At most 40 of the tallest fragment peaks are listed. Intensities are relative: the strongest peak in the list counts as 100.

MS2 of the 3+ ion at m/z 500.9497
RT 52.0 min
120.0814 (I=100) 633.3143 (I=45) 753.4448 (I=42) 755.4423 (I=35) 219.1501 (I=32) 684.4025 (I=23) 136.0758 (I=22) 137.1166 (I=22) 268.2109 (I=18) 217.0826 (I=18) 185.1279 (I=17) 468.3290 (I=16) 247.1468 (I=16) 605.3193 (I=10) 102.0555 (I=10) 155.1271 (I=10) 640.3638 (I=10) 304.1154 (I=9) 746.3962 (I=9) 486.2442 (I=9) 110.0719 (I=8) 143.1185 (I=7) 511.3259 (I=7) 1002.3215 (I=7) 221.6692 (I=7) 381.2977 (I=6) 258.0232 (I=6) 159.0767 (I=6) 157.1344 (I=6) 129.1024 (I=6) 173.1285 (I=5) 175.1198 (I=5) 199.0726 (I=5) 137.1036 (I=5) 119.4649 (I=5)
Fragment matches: 102.0555 = imm(E); 120.0814 = imm(F); 136.0758 = imm(Y); 137.1166 = y1-H2O; 155.1271 = y1; 157.1344 = int. LA-CO; 159.0767 = int. AS; 185.1279 = int. LA; 199.0726 = int. SE-H2O; 217.0826 = int. SE; 268.2109 = y2; 304.1154 = int. SES; 381.2977 = y3; 468.3290 = y4; 486.2442 = b4; 605.3193 = a5; 633.3143 = b5; 684.4025 = y6; 746.3962 = b6; 755.4423 = y7
Matches:
1. K[Label:13C(6)15N(2)]YDAFLASESLIK[Label:13C(6)15N(2)]	firm
Formula: C57[13C]12H109N11[15N]4O21
Theoretical neutral mass: 1499.8206 Da
Precursor mass error: +4.4 ppm
Backbone bonds with an ion: 8 of 12
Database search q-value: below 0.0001
From protein: Large ribosomal subunit protein uL1 (RPL10A, P62906)
Residues: 106-118
Precursor neutral mass: 1499.827 Da

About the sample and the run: Sample conditions: organism: Homo sapiens; hepatitis C virus; strain: Huh7.5; material: cell lysate streptavidin pull-down; extract: biotinylated proteins, streptavidin enrichment, in-gel trypsin digest. Proteolytic enzyme: trypsin. These are HCD spectra acquired on Q Exactive.